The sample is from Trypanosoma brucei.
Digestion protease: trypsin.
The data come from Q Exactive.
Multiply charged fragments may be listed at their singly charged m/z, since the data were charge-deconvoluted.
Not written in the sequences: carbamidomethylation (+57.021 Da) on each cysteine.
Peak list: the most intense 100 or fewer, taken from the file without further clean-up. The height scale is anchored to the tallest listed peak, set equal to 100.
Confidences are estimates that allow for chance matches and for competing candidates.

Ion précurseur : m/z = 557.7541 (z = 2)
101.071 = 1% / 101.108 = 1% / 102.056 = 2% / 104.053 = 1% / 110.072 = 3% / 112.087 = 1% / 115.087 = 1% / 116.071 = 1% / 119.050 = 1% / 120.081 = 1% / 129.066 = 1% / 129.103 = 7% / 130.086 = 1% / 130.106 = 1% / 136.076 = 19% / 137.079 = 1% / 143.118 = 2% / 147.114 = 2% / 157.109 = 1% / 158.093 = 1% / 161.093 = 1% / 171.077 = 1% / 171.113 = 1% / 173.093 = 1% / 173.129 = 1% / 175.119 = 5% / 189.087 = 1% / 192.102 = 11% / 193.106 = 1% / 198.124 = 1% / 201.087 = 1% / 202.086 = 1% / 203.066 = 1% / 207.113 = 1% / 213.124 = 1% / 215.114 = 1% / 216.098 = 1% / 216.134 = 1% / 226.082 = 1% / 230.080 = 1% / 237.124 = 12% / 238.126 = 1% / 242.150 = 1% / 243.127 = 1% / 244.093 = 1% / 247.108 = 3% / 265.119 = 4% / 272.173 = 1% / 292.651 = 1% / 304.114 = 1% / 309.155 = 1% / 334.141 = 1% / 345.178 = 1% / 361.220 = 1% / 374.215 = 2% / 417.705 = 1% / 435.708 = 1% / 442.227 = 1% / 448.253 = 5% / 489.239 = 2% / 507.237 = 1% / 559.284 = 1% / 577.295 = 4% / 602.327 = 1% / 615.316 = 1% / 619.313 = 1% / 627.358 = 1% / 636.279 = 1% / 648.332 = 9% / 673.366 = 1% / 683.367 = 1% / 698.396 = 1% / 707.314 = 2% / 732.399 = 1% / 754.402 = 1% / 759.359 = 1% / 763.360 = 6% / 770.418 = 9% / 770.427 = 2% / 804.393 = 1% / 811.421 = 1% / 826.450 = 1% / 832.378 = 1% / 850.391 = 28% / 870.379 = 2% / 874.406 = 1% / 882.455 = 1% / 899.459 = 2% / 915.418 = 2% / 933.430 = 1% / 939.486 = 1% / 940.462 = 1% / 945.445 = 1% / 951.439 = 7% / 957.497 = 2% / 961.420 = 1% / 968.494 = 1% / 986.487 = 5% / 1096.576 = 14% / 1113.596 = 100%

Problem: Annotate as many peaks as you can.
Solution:
mz,ion
102.056,imm. E
112.087,imm. R-NH3
136.076,imm. Y
137.079,imm. Y 13C
157.109,y_1-H2O
158.093,y_1-NH3
175.119,y_1
237.124,a_2
238.126,a_2 13C
247.108,b_2-H2O
265.119,b_2
304.114,int(TSD)
334.141,b_3-H2O
361.220,y_3
448.253,y_4
577.295,y_5
648.332,y_6
763.360,y_7
832.378,y_8-H2O
850.391,y_8
933.430,y_9-H2O
951.439,y_9

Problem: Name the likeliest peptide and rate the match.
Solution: YTSDAESSVR
How sure: almost certain